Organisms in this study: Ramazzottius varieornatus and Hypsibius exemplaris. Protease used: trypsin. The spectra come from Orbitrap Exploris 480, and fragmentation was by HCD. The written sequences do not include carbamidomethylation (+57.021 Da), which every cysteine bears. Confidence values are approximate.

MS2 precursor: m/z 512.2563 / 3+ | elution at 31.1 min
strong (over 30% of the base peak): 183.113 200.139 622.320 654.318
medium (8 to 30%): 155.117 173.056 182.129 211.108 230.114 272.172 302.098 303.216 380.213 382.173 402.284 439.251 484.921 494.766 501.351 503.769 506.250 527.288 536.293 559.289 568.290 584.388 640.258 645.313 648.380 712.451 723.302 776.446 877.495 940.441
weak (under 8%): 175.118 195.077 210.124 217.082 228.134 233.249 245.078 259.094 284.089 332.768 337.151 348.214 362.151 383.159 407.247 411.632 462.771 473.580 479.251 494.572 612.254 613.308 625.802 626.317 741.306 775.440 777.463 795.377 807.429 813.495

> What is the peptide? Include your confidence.
QVGDEETQM[+15.9949]VVRK (confidence 99%)

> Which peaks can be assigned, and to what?
- internal GD, 173.056
- a2, 200.139
- b2-H2O, 210.124
- b2-NH3, 211.108
- internal DE-CO, 217.082
- b2, 228.134
- internal TQ, 230.114
- internal DE, 245.078
- internal EE, 259.094
- internal GDE-H2O, 284.089
- internal GDE, 302.098
- y2, 303.216
- y6-NH3 2+, 380.213
- b4-H2O, 382.173
- b4-NH3, 383.159
- y3, 402.284
- y7 2+, 439.251
- y8-H2O 2+, 494.766
- y4, 501.351
- y8 2+, 503.769
- prec-H2O 3+, 506.250
- y9-CH4SO 2+, 536.293
- y9-H2O 2+, 559.289
- y9 2+, 568.290
- y5-CH4SO, 584.388
- y11-CH4SO 2+, 622.320
- y10 2+, 625.802
- b6-H2O, 640.258
- y11-H2O 2+, 645.313
- y5, 648.380
- y11 2+, 654.318
- y6-CH4SO, 712.451
- b7-H2O, 741.306
- y6, 776.446
- y7-CH4SO, 813.495
- y7, 877.495